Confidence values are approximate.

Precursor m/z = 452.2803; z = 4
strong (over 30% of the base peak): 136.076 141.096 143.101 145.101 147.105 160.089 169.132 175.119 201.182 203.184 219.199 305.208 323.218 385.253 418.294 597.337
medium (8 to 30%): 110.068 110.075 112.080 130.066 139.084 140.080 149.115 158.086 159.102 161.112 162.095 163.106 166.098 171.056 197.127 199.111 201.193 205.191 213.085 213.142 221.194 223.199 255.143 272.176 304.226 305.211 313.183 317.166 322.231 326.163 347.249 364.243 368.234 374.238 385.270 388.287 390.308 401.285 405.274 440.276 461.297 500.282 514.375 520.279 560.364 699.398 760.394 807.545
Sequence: (+304.21)-LPVK(+304.21)YPDLPR
Certainty: high, 99%
Chemical formula: C71[13C]14H140N20[15N]2O20; Theoretical neutral mass: 1805.1025 Da; Error: -5.7 ppm; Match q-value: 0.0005
Explained peaks: 175.119: y1, 272.176: y2, 385.253: y3, 500.282: y4, 597.337: y5, 760.394: y6, 418.294: b1, 255.143: y2-NH3, 368.234: y3-NH3, 390.308: a1, 136.076: imm(Y), 305.211: intact tag

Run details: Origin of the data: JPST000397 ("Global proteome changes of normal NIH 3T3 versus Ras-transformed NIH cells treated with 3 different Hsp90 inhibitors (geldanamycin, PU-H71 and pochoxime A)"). Species of origin: Mus musculus. Experimental condition: material: cultured fibroblast cells; time: 24 h treatment; medium: DMEM with 10% fetal bovine serum; mixed in run: normal NIH-3T3 and Ras-transformed NIH-3T3 cells treated with vehicle (DMSO), geldanamycin, PU-H71 or pochoxime A. Proteins were subjected to digestion with trypsin. Which instrument? TripleTOF 5600.